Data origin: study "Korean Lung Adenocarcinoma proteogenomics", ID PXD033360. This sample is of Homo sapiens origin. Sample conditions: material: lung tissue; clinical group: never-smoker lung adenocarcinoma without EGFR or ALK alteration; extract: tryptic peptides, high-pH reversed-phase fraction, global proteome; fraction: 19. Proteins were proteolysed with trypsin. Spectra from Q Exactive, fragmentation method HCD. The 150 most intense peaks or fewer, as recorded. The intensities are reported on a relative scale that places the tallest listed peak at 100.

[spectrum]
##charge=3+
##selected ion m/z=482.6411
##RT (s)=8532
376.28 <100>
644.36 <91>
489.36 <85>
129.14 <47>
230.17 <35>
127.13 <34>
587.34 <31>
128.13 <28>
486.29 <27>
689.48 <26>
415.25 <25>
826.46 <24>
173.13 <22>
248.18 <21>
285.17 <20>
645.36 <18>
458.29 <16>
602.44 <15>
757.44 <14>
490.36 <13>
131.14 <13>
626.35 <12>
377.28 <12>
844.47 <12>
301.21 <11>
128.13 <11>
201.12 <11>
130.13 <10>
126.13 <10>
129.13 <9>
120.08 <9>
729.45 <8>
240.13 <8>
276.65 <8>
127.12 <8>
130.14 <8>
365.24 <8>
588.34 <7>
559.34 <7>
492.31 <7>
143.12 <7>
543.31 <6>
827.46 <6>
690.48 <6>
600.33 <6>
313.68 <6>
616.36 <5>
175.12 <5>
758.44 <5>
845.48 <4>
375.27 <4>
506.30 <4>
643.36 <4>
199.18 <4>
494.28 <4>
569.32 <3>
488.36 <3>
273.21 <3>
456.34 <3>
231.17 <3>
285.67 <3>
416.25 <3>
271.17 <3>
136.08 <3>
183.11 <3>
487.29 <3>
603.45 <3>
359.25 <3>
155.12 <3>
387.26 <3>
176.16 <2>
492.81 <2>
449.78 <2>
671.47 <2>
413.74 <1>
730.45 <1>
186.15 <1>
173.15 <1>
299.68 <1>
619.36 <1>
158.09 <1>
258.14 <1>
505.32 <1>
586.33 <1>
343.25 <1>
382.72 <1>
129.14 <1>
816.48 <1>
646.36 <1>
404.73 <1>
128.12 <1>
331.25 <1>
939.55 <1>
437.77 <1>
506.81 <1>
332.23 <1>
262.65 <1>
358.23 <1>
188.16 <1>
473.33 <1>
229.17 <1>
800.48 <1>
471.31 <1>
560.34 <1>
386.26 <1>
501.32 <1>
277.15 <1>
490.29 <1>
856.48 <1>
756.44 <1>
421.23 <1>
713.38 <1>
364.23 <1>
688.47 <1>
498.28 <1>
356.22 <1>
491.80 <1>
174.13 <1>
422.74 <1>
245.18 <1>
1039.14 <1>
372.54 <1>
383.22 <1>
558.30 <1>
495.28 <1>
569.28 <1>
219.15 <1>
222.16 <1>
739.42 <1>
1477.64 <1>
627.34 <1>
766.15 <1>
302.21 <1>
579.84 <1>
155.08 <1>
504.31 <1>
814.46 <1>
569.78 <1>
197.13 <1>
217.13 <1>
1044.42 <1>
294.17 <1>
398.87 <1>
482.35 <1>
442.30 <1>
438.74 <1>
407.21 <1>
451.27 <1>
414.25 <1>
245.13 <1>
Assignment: [TMT6plex]-ANATGISLIK[TMT6plex] 0.99
PTMs: a TMT 6/10/11-plex tag on the N-terminus and a TMT 6/10/11-plex tag on K10; Theoretical neutral mass: 1444.9019 Da; Matched intensity: 81%; Backbone bonds with an ion: 9 of 9; Protein match: Glycerol-3-phosphate dehydrogenase [NAD(+)], cytoplasmic (GPD1, P21695); Position in protein: 111-120; Organism: Homo sapiens; Measured neutral mass: 1444.901 Da
Ions assigned: y1 = 376.28, y2 = 489.36, y2++ = 245.18, y3 = 602.44, y4 = 689.48, b1 = 301.21, b2 = 415.25, b3 = 486.29, b4 = 587.34, b5 = 644.36, b6 = 757.44, b7 = 844.47, y1-NH3 = 359.25, y4-H2O = 671.47, b4-H2O = 569.32, b5-H2O = 626.35, b6-H2O = 739.42, b7-H2O = 826.46, b8-H2O = 939.55, a1 = 273.21, a2 = 387.26, a3 = 458.29, a4 = 559.34, a5 = 616.36, a6 = 729.45, a7 = 816.48, int. IS-CO = 173.13, int. IS-H2O = 183.11, int. IS = 201.12, int. GIS-H2O = 240.13, int. GIS = 258.14, intact tag = 230.17, reporter ion = 126.13, reporter ion = 127.12, reporter ion = 127.13, reporter ion = 128.12, reporter ion = 128.13, reporter ion = 128.13, reporter ion = 129.13, reporter ion = 129.14, reporter ion = 129.14, reporter ion = 130.13, reporter ion = 130.14, reporter ion = 131.14, int. IS-CO iso1 = 174.13, intact tag iso1 = 231.17, b1 iso1 = 302.21, y1 iso1 = 377.28, b2 iso1 = 416.25, b3 iso1 = 487.29, y2 iso1 = 490.36, a4 iso1 = 560.34, b4 iso1 = 588.34, y3 iso1 = 603.45, b5 iso1 = 645.36, b5 iso2 = 646.36, y4 iso1 = 690.48, a6 iso1 = 730.45, b6 iso1 = 758.44, b7-H2O iso1 = 827.46, b7 iso1 = 845.48